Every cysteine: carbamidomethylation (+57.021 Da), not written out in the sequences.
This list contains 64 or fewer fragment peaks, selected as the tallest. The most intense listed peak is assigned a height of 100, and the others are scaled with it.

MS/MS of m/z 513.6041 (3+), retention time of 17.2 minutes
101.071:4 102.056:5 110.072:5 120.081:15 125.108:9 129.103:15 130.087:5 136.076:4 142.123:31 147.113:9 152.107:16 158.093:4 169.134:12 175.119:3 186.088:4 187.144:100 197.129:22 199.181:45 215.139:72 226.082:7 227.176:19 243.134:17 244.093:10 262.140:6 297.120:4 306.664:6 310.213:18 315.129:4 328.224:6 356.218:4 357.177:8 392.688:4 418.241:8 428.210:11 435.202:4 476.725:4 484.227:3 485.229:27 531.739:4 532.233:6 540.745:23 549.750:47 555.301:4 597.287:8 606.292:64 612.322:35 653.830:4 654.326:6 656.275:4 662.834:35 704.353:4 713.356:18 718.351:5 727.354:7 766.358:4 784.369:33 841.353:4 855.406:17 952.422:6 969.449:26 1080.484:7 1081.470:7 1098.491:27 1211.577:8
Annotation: 147.113 -> y1 | 262.140 -> y2 | 418.241 -> y3 | 555.301 -> y4 | 612.322 -> y5 | 306.664 -> y5 2+ | 727.354 -> y6 | 784.369 -> y7 | 392.688 -> y7 2+ | 855.406 -> y8 | 428.210 -> y8 2+ | 969.449 -> y9 | 485.229 -> y9 2+ | 1098.491 -> y10 | 549.750 -> y10 2+ | 1211.577 -> y11 | 606.292 -> y11 2+ | 662.834 -> y12 2+ | 713.356 -> y13 2+ | 215.139 -> b2 | 328.224 -> b3 | 129.103 -> y1-H2O | 130.087 -> y1-NH3 | 766.358 -> y7-H2O | 952.422 -> y9-NH3 | 1080.484 -> y10-H2O | 1081.470 -> y10-NH3 | 540.745 -> y10-H2O 2+ | 597.287 -> y11-H2O 2+ | 653.830 -> y12-H2O 2+ | 654.326 -> y12-NH3 2+ | 704.353 -> y13-H2O 2+ | 197.129 -> b2-H2O | 310.213 -> b3-H2O | 187.144 -> a2 | 158.093 -> internal NA-CO | 186.088 -> internal NA | 199.181 -> internal II-CO | 226.082 -> internal EN-H2O | 227.176 -> internal II | 243.134 -> internal IE | 244.093 -> internal EN | 297.120 -> internal ENA-H2O | 315.129 -> internal ENA | 356.218 -> internal IIE | 357.177 -> internal IEN | 102.056 -> E immonium | 110.072 -> H immonium
Peptide call: LTIIENAGDGHRDK
Reliability: near certain
Other possibilities: nothing close
PTMs: none | Formula: C64H107N21O23 | Precursor error: +3.6 ppm | Explained intensity: 87% | Bond coverage: 13 of 13 | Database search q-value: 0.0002 | Order taken from the database: none

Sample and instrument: The sample originates from Actinia fragacea. The protein sample was treated with trypsin for digestion. Fragmentation: HCD; instrument: Q Exactive HF.